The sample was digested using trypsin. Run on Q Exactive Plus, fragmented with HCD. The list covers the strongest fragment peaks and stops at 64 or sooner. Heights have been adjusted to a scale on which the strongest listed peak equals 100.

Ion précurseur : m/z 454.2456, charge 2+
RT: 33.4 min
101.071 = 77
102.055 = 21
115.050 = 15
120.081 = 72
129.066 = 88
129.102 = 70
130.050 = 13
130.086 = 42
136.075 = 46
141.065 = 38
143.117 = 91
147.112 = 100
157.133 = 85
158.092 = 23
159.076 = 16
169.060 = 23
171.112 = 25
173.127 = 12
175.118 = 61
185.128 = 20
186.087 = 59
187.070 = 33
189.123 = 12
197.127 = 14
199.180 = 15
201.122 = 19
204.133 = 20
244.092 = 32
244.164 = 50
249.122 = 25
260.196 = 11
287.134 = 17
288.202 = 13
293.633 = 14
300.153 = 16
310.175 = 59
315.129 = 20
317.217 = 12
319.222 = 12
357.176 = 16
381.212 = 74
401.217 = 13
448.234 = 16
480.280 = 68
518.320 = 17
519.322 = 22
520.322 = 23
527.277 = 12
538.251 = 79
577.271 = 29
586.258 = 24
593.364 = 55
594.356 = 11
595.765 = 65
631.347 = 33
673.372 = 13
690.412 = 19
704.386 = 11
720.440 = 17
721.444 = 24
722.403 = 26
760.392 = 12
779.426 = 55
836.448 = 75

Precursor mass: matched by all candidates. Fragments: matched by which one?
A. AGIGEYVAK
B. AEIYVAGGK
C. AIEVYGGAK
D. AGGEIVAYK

Result: D, AGGEIVAYK. Counting the matched b and y ions gives 6 for A, 3 for B, 3 for C and 12 for D.

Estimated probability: 90%
Labelled peaks: a2 (101.071) | imm. E (102.055) | internal-GG (115.050) | b2 (129.066) | y1-H2O (129.102) | y1-NH3 (130.086) | imm. Y (136.075) | internal-VA-CO (143.117) | y1 (147.112) | a3 (158.092) | internal-GE-CO (159.076) | internal-GE-H2O (169.060) | internal-VA (171.112) | b3 (186.087) | internal-GE (187.070) | internal-GGE (244.092) | a4 (287.134) | internal-GEI (300.153) | y2 (310.175) | b4 (315.129) | internal-GGEI (357.176) | y3 (381.212) | y4 (480.280) | b6 (527.277) | y5 (593.364) | y6 (722.403) | y7 (779.426) | y8 (836.448)